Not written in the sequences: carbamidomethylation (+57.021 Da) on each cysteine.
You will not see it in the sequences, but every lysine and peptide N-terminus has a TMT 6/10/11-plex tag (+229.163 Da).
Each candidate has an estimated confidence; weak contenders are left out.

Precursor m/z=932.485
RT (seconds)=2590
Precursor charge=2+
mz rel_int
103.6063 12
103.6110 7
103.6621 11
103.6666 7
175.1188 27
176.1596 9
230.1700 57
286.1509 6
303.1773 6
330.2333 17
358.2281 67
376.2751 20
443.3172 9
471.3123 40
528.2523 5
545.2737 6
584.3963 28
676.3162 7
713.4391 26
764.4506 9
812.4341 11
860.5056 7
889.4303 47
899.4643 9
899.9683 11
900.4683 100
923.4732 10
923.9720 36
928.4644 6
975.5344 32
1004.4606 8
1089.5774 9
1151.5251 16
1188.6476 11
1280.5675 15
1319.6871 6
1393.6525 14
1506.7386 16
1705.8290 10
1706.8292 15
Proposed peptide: QLLEFDNVMNQQR (0.99)
PTMs: only the fixed ones; Chemical formula: C77[13C]4H131N22[15N]O25S; Monoisotopic mass: 1862.9512 Da; Bond coverage: 11 of 12; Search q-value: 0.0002; Source protein: Protein translocase subunit SecA (secA, A0A6P1ZP92); Taxon: Oceanidesulfovibrio marinus; Neutral mass: 1862.955 Da
Labelled peaks: 175.1188 = y1, 230.1700 = whole tag, 286.1509 = y2-NH3, 303.1773 = y2, 330.2333 = a1, 358.2281 = b1, 443.3172 = a2, 471.3123 = b2, 528.2523 = y4-NH3, 545.2737 = y4, 584.3963 = b3, 676.3162 = y5, 713.4391 = b4, 860.5056 = b5, 889.4303 = y7, 923.4732 = parent-H2O++, 923.9720 = parent-NH3++, 975.5344 = b6, 1004.4606 = y8, 1089.5774 = b7, 1151.5251 = y9, 1188.6476 = b8, 1280.5675 = y10, 1319.6871 = b9, 1393.6525 = y11, 1506.7386 = y12

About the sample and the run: The sample was prepared from Oceanidesulfovibrio marinus. Sample conditions: run type: fraction series; strain: CS1; material: cells. The protein sample was treated with trypsin for digestion. Run on Q Exactive Plus, fragmented with HCD.